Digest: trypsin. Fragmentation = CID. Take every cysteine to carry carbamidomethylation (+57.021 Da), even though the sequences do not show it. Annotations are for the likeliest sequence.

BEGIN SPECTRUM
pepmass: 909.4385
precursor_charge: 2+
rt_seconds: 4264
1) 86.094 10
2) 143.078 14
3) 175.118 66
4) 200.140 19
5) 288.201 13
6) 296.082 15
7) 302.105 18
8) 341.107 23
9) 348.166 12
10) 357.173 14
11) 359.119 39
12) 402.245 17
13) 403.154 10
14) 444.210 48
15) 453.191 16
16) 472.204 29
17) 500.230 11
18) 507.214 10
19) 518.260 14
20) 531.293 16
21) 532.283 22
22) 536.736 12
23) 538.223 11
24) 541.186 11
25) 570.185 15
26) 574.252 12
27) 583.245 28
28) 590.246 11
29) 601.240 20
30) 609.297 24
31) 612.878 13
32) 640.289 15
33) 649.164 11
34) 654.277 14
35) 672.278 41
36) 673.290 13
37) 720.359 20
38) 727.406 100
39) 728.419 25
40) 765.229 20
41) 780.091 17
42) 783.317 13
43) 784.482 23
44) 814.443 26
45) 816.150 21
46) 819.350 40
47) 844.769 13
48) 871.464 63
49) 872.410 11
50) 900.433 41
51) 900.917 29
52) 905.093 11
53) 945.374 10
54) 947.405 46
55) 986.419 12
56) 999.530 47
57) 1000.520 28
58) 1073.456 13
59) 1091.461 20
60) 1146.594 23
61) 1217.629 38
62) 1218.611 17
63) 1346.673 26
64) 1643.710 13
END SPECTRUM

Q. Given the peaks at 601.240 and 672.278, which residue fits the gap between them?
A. The gap is 71.038, which matches alanine (A), residue mass 71.037.

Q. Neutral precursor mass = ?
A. That works out to 1816.862 Da: (m/z − 1.00728) × 2.

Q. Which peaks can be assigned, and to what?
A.
m/z 727.41: y6
m/z 175.12: y1
m/z 871.46: y8
m/z 444.21: a5
m/z 999.53: y9
m/z 947.41: b9
m/z 672.28: b7
m/z 900.43: precursor-H2O^2+
m/z 819.35: b8
m/z 359.12: b4
m/z 1217.63: y11
m/z 900.92: precursor-NH3^2+
m/z 472.20: b5
m/z 583.25: b6-H2O
m/z 1346.67: y12
m/z 814.44: y7
m/z 341.11: b4-H2O
m/z 1146.59: y10
m/z 601.24: b6
m/z 1091.46: b11
m/z 402.25: y3
m/z 531.29: y4
m/z 654.28: b7-H2O
m/z 1073.46: b11-H2O
m/z 288.20: y2
m/z 986.42: b10-H2O
m/z 86.09: Imm-L/I

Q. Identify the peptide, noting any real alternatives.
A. N[+0.9840]GEGIEAFQGSPVENLR (0.99)

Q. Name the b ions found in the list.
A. b4, b5, b6, b7, b8, b9 and b11.